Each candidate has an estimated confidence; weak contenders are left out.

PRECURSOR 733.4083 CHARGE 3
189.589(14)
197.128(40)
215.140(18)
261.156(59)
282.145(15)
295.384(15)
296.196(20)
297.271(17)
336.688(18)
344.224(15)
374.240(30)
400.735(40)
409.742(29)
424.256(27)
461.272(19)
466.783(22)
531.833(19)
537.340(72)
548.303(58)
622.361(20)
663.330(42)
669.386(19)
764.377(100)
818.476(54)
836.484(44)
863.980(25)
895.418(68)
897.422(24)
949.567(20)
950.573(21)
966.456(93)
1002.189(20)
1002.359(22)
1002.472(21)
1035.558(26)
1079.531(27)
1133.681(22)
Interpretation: GIPVVQLPTTLLAMTDSSIGGK
Probability correct: 90%
Modifications: none
Molecular formula: C97H168N24O31S
Monoisotopic mass: 2197.2028 Da
Mass error: +0.1 ppm
Share of listed intensity explained: 55%
Bonds covered: 9 of 21
Labelled peaks:
- 261.156: y3
- 374.240: y4
- 461.272: y5
- 548.303: y6
- 663.330: y7
- 764.377: y8
- 895.418: y9
- 966.456: y10
- 1079.531: y11
- 197.128: int. PV
- 215.140: int. TL
- 296.196: int. PVV
- 424.256: int. PVVQ
- 537.340: int. PVVQL

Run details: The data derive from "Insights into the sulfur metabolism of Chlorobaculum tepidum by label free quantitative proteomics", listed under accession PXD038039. Source species: Chlorobaculum tepidum TLS. The sample: material: whole cell lysate; time: 40 hours post incubation. Proteolytic enzyme: trypsin. For these spectra the fragmentation method was HCD.